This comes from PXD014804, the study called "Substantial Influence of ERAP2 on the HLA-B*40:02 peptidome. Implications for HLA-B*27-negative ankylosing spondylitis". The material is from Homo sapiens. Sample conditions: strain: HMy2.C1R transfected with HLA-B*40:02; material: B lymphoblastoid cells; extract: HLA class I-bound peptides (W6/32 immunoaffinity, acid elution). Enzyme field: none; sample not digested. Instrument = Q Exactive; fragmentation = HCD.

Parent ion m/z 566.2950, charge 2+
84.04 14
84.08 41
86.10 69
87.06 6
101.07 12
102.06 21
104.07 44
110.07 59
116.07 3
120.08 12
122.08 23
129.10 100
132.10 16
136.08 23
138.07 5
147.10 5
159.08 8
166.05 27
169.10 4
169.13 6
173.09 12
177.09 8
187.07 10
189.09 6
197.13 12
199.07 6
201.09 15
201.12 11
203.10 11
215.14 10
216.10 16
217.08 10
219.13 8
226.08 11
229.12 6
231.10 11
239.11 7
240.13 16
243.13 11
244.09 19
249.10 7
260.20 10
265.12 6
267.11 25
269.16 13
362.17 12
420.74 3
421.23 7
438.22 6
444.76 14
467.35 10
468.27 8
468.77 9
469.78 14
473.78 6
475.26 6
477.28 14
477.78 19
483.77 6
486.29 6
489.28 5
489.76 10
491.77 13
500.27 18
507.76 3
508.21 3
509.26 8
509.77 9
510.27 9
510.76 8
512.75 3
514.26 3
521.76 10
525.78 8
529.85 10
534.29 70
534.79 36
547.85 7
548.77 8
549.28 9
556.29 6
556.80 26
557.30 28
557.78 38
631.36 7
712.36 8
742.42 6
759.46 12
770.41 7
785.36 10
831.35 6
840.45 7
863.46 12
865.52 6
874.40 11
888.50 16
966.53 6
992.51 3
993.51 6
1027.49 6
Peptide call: NEEKRLPVM(ox)
Assignment confidence: 99%
Elemental formula: C47H82N14O16S | Bonds covered: 8 of 8 | Protein's organism: Homo sapiens | Neutral mass: 1130.575 Da | Residues the ladder does not order: none
Fragment matches:
p-CH4SO++	534.29
L/I immonium	86.10
K-NH3 immonium	84.08
p-NH3++	557.78
p-H2O++	557.30
y1+	166.05
E immonium	102.06
b2+	244.09
y8-H2O++	500.27
y7+	888.50
a2+	216.10
E-H2O immonium	84.04
y7++	444.76
y3+	362.17
y6+	759.46
b2-H2O+	226.08
y2-CH4SO+	201.12
y8++	509.26
y5+	631.36
b6+	770.41
y6-NH3+	742.42
y2+	265.12
b8++	483.77
a1+	87.06
y4+	475.26
b8+	966.53